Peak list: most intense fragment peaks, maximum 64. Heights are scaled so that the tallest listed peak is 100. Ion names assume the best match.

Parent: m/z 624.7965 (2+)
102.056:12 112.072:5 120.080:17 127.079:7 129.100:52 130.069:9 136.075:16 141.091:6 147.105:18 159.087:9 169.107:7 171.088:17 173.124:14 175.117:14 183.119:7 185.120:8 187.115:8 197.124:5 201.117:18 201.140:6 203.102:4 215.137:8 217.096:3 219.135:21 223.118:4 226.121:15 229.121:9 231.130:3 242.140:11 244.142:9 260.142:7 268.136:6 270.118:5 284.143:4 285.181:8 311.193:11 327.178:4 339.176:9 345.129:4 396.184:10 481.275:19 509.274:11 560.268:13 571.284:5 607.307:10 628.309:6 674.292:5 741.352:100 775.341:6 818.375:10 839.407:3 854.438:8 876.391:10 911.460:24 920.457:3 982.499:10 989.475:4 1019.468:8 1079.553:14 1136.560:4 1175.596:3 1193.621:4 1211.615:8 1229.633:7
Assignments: 102.06 immonium E | 120.08 immonium F | 270.12 y2 | 674.29 y6 | 775.34 y7 | 876.39 y8 | 989.48 y9
Best hit: TGTLTTFEGAHN
Est. probability: 85%
Lower-ranked matches: none found
Formula: C53H81N15O20 | Monoisotopic mass: 1247.5782 Da | Precursor mass error: +0.2 ppm

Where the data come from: Proteins were subjected to digestion with trypsin.